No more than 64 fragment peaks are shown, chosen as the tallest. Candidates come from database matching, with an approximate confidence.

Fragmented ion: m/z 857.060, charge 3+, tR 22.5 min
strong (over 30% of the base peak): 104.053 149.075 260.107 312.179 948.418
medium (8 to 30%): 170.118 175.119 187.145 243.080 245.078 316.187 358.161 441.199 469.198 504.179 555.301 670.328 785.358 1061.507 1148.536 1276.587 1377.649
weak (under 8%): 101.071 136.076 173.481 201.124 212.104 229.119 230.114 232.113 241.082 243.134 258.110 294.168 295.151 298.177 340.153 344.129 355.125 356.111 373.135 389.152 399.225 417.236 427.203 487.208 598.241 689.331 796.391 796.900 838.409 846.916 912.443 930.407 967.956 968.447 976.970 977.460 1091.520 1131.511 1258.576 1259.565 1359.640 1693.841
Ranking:
1) MQEDIEMTK[hydroxyisobutyryl]TQSIYDDKN[Deamidated]HR [low]
Explained peaks: y(1)+ at 175.119, y(2)+ at 312.179, y(3)+ at 427.203, y(4)+ at 555.301, y(5)+ at 670.328, y(6)+ at 785.358, y(7)+ at 948.418, y(8)+ at 1061.507, y(9)+ at 1148.536, y(10)+ at 1276.587, y(11)+ at 1377.649, y(11)++ at 689.331, y(12)++ at 796.391, y(13)++ at 846.916, y(14)++ at 912.443, y(15)++ at 976.970, b(2)+ at 260.107, b(3)+ at 389.152, b(4)+ at 504.179, y(2)-H2O+ at 294.168, y(2)-NH3+ at 295.151, y(7)-H2O+ at 930.407, y(9)-NH3+ at 1131.511, y(10)-H2O+ at 1258.576, y(10)-NH3+ at 1259.565, y(11)-H2O+ at 1359.640, y(13)-NH3++ at 838.409, y(15)-H2O++ at 967.956, y(15)-NH3++ at 968.447, b(2)-NH3+ at 243.080, a(2)+ at 232.113, internal SI at 201.124, internal TQ-H2O at 212.104, internal DI at 229.119, internal TQ at 230.114, internal IE at 243.134, internal ED at 245.078, internal QE at 258.110, internal TK[hydroxyisobutyryl]-H2O at 298.177, internal TK[hydroxyisobutyryl] at 316.187, internal EDI-H2O at 340.153, internal QED-H2O at 355.125, internal EDI at 358.161, internal QED at 373.135, internal TK[hydroxyisobutyryl]T-H2O at 399.225, internal TK[hydroxyisobutyryl]T at 417.236, internal EDIE at 487.208, immonium Q at 101.071, immonium M at 104.053, immonium Y at 136.076

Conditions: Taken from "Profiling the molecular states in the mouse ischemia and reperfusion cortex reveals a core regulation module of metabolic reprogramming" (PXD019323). The sample analysed here came from Mus musculus. Proteins were cut into peptides with trypsin. Run on Q Exactive Plus, fragmented with HCD.